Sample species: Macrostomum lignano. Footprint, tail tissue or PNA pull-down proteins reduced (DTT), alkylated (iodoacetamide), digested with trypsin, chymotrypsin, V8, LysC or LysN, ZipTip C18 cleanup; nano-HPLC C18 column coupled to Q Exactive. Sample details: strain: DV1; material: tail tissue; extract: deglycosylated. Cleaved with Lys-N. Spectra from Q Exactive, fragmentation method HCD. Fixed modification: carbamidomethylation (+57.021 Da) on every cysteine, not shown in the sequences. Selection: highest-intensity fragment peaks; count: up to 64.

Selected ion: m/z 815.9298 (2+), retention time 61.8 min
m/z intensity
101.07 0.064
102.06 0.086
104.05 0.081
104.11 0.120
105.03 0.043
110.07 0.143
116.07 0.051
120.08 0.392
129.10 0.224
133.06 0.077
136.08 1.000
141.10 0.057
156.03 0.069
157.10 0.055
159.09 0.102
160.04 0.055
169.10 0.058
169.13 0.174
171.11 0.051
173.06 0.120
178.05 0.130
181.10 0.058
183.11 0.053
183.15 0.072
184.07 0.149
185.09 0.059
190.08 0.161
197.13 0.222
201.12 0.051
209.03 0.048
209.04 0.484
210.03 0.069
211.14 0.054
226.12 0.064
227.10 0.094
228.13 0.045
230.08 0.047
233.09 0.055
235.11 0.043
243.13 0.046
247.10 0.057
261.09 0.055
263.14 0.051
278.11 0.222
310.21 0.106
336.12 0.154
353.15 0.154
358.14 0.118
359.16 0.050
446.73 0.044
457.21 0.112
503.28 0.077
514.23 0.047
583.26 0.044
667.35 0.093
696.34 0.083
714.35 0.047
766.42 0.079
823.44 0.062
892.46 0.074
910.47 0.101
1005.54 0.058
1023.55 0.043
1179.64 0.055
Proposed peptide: PVLPEMVGSIVGVYNG 99%
Elemental formula: C74H119N17O22S
Theoretical neutral mass: 1629.8436 Da
Mass error: +0.9 ppm
Explained intensity: 44%
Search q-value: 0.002
Protein: 40S ribosomal protein S15 (BOX15_Mlig001018g10, A0A267ENC9)
Species: Macrostomum lignano
Specificity: one end was not made by the enzyme
Stretches of unproven order: P1-V2, P4-M6, V11-G12, N15-G16
Matched peaks: 102.06 is Imm-E; 104.05 is Imm-M; 136.08 is Imm-Y; 169.13 is a2; 173.06 is y2-NH3; 190.08 is y2; 197.13 is b2; 310.21 is b3; 336.12 is y3-NH3; 353.15 is y3; 358.14 is PEM internal; 457.21 is PEMV internal; 514.23 is PEMVG internal; 667.35 is b6; 766.42 is b7; 823.44 is b8; 892.46 is b9-H2O; 910.47 is b9; 1005.54 is b10-H2O; 1023.55 is b10; 1179.64 is b12